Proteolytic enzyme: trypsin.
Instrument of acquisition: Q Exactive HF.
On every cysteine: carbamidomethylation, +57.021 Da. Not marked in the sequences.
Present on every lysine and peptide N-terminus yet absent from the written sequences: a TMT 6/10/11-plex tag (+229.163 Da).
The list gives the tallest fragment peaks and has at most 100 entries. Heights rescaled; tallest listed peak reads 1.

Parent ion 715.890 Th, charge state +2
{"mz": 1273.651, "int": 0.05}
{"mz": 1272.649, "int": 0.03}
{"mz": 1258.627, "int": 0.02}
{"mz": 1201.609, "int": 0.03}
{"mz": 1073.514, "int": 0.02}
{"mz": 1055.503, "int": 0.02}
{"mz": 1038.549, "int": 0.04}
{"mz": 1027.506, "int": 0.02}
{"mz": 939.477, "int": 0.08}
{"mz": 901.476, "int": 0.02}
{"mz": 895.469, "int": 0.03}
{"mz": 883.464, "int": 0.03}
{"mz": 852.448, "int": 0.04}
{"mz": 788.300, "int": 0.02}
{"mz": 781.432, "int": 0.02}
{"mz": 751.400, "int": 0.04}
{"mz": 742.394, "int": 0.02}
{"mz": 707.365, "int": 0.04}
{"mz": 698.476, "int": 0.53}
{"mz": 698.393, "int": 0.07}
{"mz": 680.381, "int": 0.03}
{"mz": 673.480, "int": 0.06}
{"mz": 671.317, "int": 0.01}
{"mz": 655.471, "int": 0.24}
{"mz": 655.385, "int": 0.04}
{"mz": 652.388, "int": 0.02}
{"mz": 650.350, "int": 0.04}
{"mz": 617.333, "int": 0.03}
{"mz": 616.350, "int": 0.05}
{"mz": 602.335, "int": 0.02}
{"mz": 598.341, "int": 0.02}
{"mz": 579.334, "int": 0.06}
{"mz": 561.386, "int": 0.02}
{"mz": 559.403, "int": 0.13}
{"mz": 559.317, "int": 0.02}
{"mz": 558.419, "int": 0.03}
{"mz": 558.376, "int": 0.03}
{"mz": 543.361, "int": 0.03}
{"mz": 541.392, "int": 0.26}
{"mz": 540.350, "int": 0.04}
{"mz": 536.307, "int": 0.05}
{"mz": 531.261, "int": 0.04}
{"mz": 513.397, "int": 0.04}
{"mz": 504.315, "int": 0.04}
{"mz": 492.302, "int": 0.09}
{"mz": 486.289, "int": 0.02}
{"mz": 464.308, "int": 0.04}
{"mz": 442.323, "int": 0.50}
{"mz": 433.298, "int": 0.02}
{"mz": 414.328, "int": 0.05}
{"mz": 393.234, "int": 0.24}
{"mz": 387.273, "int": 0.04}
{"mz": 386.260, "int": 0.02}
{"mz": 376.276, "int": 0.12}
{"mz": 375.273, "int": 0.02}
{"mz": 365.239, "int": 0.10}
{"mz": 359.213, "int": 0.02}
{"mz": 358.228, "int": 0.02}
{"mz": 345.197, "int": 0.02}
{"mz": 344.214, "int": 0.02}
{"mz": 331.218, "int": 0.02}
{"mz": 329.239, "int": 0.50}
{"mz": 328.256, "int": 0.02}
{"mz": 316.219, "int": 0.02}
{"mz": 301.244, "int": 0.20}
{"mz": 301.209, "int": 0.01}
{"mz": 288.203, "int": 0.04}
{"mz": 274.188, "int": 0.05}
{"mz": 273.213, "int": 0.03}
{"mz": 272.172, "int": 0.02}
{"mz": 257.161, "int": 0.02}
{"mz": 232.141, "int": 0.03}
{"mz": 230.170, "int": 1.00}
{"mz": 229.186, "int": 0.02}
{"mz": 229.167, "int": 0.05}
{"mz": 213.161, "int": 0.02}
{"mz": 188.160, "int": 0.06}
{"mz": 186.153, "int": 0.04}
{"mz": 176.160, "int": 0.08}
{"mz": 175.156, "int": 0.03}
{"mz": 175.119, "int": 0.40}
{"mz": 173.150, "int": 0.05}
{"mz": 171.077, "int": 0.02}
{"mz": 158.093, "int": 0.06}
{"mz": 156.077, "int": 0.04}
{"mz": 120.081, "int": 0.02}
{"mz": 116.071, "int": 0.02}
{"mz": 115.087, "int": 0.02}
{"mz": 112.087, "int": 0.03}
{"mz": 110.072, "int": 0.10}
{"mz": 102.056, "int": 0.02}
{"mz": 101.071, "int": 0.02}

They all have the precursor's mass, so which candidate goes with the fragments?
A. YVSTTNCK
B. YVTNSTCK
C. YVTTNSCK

Best fit: A
In terms of matched b and y ions, the counts are 14 for A, 8 for B and 8 for C.

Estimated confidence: 99%
Identified fragments: 376.276 y1 | 536.307 y2 | 650.350 y3 | 751.400 y4 | 852.448 y5 | 939.477 y6 | 1038.549 y7 | 393.234 b1 | 492.302 b2 | 579.334 b3 | 680.381 b4 | 781.432 b5 | 895.469 b6 | 1055.503 b7 | 365.239 a1 | 464.308 a2 | 652.388 a4 | 1027.506 a7 | 230.170 tag ion